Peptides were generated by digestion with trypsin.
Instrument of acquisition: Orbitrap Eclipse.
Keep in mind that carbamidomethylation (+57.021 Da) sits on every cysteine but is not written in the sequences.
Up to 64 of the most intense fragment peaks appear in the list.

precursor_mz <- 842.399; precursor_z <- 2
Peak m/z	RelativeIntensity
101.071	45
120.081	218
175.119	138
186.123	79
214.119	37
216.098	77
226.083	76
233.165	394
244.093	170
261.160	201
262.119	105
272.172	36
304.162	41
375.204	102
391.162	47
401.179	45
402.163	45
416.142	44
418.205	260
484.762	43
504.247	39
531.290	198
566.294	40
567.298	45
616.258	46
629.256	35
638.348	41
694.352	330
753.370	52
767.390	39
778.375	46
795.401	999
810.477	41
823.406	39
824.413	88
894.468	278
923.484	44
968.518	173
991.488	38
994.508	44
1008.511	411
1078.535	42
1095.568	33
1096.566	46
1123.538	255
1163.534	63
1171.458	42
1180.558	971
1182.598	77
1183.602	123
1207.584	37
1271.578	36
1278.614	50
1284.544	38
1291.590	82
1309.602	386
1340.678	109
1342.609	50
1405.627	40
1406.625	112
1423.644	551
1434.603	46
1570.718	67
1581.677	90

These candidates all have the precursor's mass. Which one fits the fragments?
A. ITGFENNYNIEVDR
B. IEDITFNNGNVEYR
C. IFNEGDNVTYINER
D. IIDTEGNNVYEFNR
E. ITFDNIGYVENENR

IFNEGDNVTYINER (C). How many b and y ions match? 2 for A, 3 for B, 16 for C, 3 for D and 4 for E.

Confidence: highly likely
Peak assignments: {"y6": 795.40, "y10": 1180.56, "y12": 1423.64, "y8": 1008.51, "a2": 233.17, "y11": 1309.60, "y5": 694.35, "y7": 894.47, "y3": 418.21, "y9": 1123.54, "immonium F": 120.08, "b2": 261.16, "y4": 531.29, "internal NE": 244.09, "y1": 175.12, "y12-NH3": 1406.63, "internal FN": 262.12, "b3": 375.20, "y11-H2O": 1291.59, "internal NV-CO": 186.12, "internal NE-CO": 216.10, "internal NE-H2O": 226.08, "y13": 1570.72, "y10-NH3": 1163.53, "internal FNE": 391.16, "y6-NH3": 778.38, "y3-NH3": 401.18, "internal NEGD": 416.14, "y2": 304.16, "y12-H2O": 1405.63, "b4": 504.25, "y8-NH3": 991.49, "internal NV": 214.12}